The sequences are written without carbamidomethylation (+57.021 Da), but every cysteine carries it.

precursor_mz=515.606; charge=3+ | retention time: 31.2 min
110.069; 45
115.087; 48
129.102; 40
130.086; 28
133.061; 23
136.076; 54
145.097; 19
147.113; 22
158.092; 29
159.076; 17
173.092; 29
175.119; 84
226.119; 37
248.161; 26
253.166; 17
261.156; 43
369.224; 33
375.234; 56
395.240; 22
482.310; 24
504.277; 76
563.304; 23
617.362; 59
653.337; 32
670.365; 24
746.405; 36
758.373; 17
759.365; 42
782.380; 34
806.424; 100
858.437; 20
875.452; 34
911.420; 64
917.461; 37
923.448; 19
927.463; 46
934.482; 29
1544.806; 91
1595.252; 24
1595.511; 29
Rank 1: LRERDEELESLR
Posterior probability: 99%
Modifications: none
Bonds covered: 6 of 11
Precursor neutral mass: 1543.796 Da
Annotated peaks: {"175.119": "y1", "375.234": "y3", "504.277": "y4", "617.362": "y5", "746.405": "y6", "875.452": "y7", "670.365": "b5", "158.092": "y1-NH3", "253.166": "b2-NH3", "653.337": "b5-NH3", "782.380": "b6-NH3", "911.420": "b7-NH3", "1544.806": "precursor"}

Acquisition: Origin (species): Schistosoma mansoni. Conditions of this sample: material: esophageal fragment; time: adult, 45 days after mouse infection. Peptides were produced with trypsin as the protease.